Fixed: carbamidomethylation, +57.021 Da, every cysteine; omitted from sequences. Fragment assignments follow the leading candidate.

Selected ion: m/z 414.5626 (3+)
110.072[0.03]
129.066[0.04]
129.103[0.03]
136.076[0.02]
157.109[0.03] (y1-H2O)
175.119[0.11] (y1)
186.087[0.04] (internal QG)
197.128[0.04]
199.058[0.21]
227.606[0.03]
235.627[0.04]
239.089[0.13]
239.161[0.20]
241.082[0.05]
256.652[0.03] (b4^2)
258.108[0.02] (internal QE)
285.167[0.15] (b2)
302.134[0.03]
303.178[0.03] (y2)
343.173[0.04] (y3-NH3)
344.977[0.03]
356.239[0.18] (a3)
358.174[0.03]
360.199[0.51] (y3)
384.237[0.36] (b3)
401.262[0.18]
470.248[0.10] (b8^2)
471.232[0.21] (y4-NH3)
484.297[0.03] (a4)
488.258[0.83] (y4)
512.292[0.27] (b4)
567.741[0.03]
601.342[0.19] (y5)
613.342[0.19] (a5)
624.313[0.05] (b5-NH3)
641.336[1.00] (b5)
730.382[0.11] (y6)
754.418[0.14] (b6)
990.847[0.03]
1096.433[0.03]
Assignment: RQVQELQGQR
Certainty: 99%
Mods: none | Molecular formula: C50H88N20O17 | Calculated mass: 1240.6636 Da | Mass error: +1.9 ppm | Explained intensity: 80% | Bonds covered: 8 of 9 | Neutral mass: 1240.666 Da

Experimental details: Species: Homo sapiens. For digestion, trypsin was used. Precursors were fragmented using HCD.